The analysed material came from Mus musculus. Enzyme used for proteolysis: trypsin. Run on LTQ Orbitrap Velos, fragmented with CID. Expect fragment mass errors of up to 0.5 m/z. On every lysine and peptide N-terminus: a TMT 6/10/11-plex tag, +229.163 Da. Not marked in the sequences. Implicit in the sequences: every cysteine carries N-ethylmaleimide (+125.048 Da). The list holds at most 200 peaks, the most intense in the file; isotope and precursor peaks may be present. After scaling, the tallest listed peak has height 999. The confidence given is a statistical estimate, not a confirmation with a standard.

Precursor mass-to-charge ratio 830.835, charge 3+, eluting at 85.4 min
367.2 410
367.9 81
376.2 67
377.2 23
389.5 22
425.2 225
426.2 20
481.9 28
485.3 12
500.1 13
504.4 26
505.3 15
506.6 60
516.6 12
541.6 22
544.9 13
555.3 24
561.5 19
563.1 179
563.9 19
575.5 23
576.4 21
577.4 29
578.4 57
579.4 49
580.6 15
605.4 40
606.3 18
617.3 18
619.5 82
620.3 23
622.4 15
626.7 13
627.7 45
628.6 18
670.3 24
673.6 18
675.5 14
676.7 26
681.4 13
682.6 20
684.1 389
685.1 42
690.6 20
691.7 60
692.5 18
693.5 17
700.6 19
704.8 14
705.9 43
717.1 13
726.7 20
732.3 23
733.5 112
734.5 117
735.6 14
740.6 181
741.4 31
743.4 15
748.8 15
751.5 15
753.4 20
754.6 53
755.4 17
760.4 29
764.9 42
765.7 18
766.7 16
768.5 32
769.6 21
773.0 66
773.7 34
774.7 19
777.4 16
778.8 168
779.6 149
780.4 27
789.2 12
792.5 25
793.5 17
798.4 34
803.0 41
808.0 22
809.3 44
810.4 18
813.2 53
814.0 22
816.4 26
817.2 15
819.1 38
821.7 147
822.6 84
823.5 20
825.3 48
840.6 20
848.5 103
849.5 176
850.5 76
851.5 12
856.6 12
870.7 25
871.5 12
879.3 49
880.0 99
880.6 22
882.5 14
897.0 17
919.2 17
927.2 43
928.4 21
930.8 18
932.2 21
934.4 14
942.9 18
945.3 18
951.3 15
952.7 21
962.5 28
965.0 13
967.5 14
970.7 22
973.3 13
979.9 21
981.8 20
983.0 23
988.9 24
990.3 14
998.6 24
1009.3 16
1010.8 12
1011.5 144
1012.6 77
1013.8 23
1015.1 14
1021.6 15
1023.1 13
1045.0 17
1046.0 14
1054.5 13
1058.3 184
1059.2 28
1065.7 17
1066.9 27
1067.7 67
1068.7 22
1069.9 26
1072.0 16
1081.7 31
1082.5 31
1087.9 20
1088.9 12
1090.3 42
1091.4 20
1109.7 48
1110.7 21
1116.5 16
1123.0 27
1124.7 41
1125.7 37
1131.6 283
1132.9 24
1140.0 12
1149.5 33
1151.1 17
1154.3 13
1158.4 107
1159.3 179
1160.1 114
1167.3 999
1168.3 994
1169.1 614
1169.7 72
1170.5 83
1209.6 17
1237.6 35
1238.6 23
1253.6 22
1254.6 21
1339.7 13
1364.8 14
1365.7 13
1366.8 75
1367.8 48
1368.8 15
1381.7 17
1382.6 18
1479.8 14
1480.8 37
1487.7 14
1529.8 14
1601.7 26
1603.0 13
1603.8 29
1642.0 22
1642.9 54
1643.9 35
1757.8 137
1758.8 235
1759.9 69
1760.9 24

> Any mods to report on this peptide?
No reportable modification.

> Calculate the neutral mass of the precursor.
That works out to 2489.483 Da: (m/z − 1.00728) × 3.

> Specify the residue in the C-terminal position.
Lysine, written K.

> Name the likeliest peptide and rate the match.
#1 FKDIFQEIYDKK (prob. 99%)

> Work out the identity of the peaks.
  367.2 y_2²⁺
  367.9 b_2²⁺
  376.2 y_1
  425.2 b_3²⁺ or y_3²⁺
  563.1 y_5²⁺
  619.5 b_6²⁺
  684.1 b_7²⁺
  733.5 y_2
  734.5 b_2
  735.6 b_2 iso1
  740.6 b_8²⁺
  821.7 y_9²⁺
  848.5 y_3
  849.5 b_3
  850.5 b_3 iso1
  962.5 b_4
  1011.5 y_4
  1012.6 y_4 iso1
  1058.3 b_11²⁺
  1109.7 b_5
  1110.7 b_5 iso1
  1124.7 y_5
  1125.7 y_5 iso1
  1253.6 y_6
  1254.6 y_6 iso1
  1366.8 b_7
  1367.8 b_7 iso1
  1642.0 y_9
  1642.9 b_9
  1643.9 b_9 iso1
  1757.8 b_10